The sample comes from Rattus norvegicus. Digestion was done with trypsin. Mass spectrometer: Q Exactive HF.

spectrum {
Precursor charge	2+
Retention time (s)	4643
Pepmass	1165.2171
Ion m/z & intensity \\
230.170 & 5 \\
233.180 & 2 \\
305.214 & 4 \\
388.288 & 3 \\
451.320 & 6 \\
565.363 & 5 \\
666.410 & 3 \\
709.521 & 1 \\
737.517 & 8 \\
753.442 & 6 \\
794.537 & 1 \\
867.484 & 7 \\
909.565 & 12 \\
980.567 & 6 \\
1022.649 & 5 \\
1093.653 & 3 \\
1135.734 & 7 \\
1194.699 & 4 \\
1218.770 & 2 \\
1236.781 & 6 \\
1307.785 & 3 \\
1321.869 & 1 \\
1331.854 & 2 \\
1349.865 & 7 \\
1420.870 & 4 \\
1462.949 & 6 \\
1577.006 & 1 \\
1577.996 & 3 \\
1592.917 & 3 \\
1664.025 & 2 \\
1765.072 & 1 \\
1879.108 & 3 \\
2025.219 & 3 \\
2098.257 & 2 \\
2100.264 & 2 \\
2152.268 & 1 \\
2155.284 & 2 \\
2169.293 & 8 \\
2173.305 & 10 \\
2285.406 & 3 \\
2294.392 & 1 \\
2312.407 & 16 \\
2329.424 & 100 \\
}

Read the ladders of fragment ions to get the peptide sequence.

The precursor, m/z 1165.2171 with charge state 2+, has neutral mass 2328.420 Da.

Here is the y series, read from the C-terminus and starting from water plus a proton (19.018):
y1 451.320: +432.302 = K(+304.21)
y2 565.363: +114.043 = N
y3 666.410: +101.047 = T
y4 753.442: +87.032 = S
y5 867.484: +114.042 = N
y6 980.567: +113.083 = L/I
y7 1093.653: +113.086 = L/I
y8 1194.699: +101.046 = T
y9 1307.785: +113.086 = L/I
y10 1420.870: +113.085 = L/I
y12 1592.917: +172.047 = possibly D + G
Beyond the last y ion, up to the whole peptide (MH+): 736.51 = K(+304.21) with the terminal +304.21

b series | from N-terminus | start H+ (1.007):
b1 737.517: +736.510 = K(+304.21) with the terminal +304.21
b2 794.537: +57.020 = G
b3 909.565: +115.028 = D
b4 1022.649: +113.084 = L/I
b5 1135.734: +113.085 = L/I
b6 1236.781: +101.047 = T
b7 1349.865: +113.084 = L/I
b8 1462.949: +113.084 = L/I
b10 1664.025: +201.076 = possibly N + S
b11 1765.072: +101.047 = T
b12 1879.108: +114.036 = N
What is left from the last b ion to MH+ less water: 432.31 = K(+304.21)

The matching sequence is (tmtpro)-K(tmtpro)GDILTLLNSTNK(tmtpro), which has a calculated mass of 2328.420 Da. The mass differences alone cannot distinguish L from I.

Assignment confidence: 0.99
Peak annotations: cleaved tag at 305.21 | y(1) at 451.32 | y(2) at 565.36 | y(3) at 666.41 | a(1) at 709.52 | b(1) at 737.52 | y(4) at 753.44 | b(2) at 794.54 | y(5) at 867.48 | b(3) at 909.57 | y(6) at 980.57 | b(4) at 1022.65 | y(7) at 1093.65 | b(5) at 1135.73 | y(8) at 1194.70 | b(6)-H2O at 1218.77 | b(6) at 1236.78 | y(9) at 1307.79 | a(7) at 1321.87 | b(7)-H2O at 1331.85 | b(7) at 1349.87 | y(10) at 1420.87 | b(8) at 1462.95 | y(12) at 1592.92 | b(10) at 1664.03 | b(11) at 1765.07 | b(12) at 1879.11 | prec at 2329.42